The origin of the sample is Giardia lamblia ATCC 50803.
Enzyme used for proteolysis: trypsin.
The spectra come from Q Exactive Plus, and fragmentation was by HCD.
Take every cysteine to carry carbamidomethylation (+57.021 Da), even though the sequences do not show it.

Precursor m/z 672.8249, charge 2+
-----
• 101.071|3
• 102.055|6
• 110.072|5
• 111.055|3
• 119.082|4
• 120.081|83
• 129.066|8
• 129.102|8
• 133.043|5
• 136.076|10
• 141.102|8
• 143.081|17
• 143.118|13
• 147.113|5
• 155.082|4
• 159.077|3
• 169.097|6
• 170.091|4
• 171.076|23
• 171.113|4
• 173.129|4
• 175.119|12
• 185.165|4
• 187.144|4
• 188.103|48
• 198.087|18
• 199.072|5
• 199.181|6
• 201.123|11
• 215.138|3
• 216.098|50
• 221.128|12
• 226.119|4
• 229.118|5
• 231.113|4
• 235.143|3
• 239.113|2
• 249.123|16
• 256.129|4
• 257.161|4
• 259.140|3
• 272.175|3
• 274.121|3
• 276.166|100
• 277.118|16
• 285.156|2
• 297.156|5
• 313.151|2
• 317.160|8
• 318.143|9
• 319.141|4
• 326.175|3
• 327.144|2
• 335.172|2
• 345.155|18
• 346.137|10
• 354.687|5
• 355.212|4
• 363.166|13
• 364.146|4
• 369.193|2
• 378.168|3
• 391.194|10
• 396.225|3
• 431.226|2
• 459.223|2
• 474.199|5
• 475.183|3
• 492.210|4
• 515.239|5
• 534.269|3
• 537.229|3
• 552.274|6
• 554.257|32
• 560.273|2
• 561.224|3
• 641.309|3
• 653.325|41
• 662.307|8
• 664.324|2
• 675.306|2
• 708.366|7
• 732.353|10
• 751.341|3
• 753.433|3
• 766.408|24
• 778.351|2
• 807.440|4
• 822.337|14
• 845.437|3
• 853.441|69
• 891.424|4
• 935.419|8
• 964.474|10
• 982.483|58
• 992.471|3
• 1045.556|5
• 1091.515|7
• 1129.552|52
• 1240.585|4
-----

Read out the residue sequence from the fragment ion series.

With m/z 672.8249 and charge 2+, the precursor has a neutral mass of 1343.635 Da.

y series, C-terminal end first, starting from the mass of water plus a proton (19.018):
y1 175.119: +156.101 = R
y2 276.166: +101.047 = T
y3 391.194: +115.028 = D
y4 554.257: +163.063 = Y
y5 653.325: +99.068 = V
y6 766.408: +113.083 = L/I
y7 853.441: +87.033 = S
y8 982.483: +129.042 = E
y9 1129.552: +147.069 = F
Remaining mass between the last y ion and MH+: 215.09 = a gap, perhaps N + T, or Q + S

Start at 1.007 (a proton) and follow the b series from the N-terminus:
b2 216.098: +215.091 = a gap, perhaps N + T, or Q + S
b3 363.166: +147.068 = F
b4 492.210: +129.044 = E

Partial sequence: (215.091 Da)FESLVYDTR. L is written for L/I.

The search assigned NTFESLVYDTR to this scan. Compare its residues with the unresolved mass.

Gap 215.091 -> NT (215.091)
Peptide mass: 1343.636 Da (calculated).

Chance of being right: 0.99
Matched peaks: 102.055 is Imm-E; 120.081 is Imm-F; 136.076 is Imm-Y; 173.129 is SL-CO internal; 175.119 is y1; 188.103 is a2; 198.087 is b2-H2O; 199.072 is b2-NH3; 201.123 is SL internal; 216.098 is b2; 221.128 is TF-CO internal; 231.113 is TF-H2O internal; 249.123 is TF internal; 259.140 is y2-NH3; 276.166 is y2; 277.118 is FE internal; 335.172 is a3; 345.155 is b3-H2O; 346.137 is b3-NH3; 363.166 is b3; 378.168 is TFE internal; 391.194 is y3; 474.199 is b4-H2O; 475.183 is b4-NH3; 492.210 is b4; 537.229 is y4-NH3; 554.257 is y4; 653.325 is y5; 766.408 is y6; 853.441 is y7; 964.474 is y8-H2O; 982.483 is y8; 1129.552 is y9